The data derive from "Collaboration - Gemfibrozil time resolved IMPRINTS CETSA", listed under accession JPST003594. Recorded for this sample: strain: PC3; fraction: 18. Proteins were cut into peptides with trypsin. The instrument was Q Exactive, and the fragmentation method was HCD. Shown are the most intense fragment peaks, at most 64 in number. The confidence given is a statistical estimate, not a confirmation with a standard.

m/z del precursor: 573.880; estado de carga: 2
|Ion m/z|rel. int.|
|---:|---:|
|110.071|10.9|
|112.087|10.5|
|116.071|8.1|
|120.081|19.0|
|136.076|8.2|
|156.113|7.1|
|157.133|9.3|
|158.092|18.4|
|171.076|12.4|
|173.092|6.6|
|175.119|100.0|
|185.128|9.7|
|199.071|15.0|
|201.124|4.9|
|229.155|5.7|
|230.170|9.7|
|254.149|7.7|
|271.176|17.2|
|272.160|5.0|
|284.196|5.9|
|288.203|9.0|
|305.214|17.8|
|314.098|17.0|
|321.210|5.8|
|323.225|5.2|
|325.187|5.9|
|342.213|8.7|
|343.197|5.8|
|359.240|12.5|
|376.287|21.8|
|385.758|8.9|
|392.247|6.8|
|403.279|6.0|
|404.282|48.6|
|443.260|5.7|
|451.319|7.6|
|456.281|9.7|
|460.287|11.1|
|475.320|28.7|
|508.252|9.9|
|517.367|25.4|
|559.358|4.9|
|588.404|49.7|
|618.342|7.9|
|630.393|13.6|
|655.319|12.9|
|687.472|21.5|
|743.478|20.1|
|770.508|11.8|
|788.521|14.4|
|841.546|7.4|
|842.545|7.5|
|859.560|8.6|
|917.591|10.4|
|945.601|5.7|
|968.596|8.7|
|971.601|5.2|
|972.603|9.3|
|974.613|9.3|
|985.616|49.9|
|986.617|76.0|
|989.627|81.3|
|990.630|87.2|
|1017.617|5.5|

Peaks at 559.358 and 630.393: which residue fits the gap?
The residue matching the gap of 71.035 is alanine (A), residue mass 71.037.

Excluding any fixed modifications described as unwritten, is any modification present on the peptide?
Yes. To report: a TMTpro tag on the N-terminus.

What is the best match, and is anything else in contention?
[TMTpro]-VLAVTAIR (confident)

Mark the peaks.
175.119 (y1 +R) | 288.203 (y2 +I) | 359.240 (y3 +A) | 460.287 (y4 +T) | 559.358 (y5 +V) | 630.393 (y6 +A) | 743.478 (y7 +L) | 404.282 (b1 +[TMTpro]-V) | 517.367 (b2 +L) | 588.404 (b3 +A) | 687.472 (b4 +V) | 788.521 (b5 +T) | 859.560 (b6 +A) | 158.092 (y1-17) | 271.176 (y2-17) | 342.213 (y3-17) | 443.260 (y4-17) | 770.508 (b5-18) | 841.546 (b6-18) | 376.287 (a1) | 254.149 (int(AVT-18)) | 272.160 (int(AVT)) | 284.196 (int(LAV)) | 343.197 (int(AVTA)) | 112.087 (imm. R-17) | 305.214 (whole tag) | 842.545 (b6-18 isotope)

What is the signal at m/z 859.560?
The ion observed at m/z 859.560 is b6. It represents the first 6 residues (VLAVTA), charge 1+.

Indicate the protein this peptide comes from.
Trifunctional purine biosynthetic protein adenosine-3 (GART, P22102), residues 386 to 393.

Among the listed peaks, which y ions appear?
y1, y2, y3, y4, y5, y6 and y7.